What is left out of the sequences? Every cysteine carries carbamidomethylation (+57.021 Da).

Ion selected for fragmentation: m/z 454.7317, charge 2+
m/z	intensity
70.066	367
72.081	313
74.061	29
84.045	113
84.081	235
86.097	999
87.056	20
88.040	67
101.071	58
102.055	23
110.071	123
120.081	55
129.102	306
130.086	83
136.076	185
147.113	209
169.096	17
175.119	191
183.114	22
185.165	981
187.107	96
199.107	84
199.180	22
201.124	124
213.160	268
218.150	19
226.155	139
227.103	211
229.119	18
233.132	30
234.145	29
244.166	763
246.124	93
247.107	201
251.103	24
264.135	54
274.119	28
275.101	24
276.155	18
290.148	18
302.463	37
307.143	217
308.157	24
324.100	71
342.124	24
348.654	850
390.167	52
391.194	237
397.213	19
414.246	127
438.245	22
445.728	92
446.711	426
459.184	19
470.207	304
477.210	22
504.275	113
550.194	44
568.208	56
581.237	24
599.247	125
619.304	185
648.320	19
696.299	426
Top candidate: VIPEYCK, probability 99%
Modified residues: only the fixed ones
Precursor error: +1.7 ppm
Explained intensity: 65%
Cleavages seen: 5 of 6
Species: Nasonia vitripennis
Observed mass: 907.449 Da
Marked peaks: y1 147.113 | y2 307.143 | y3 470.207 | y4 599.247 | y5 696.299 | y5 2+ 348.654 | b2 213.160 | y1-H2O 129.102 | y1-NH3 130.086 | y4-H2O 581.237 | a2 185.165 | precursor-H2O 2+ 445.728 | int. PE-CO 199.107 | int. PE 227.103 | int. YC 324.100 | int. PEY 390.167 | int. PEYC 550.194 | immonium P 70.066 | immonium V 72.081 | immonium E-H2O 84.045 | immonium K-NH3 84.081 | immonium L/I 86.097 | immonium E 102.055 | immonium Y 136.076

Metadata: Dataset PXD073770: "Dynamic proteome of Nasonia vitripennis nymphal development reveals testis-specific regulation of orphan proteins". Sample from Nasonia vitripennis. The peptides come from proteins digested with trypsin. The peptides were measured on Q Exactive HF.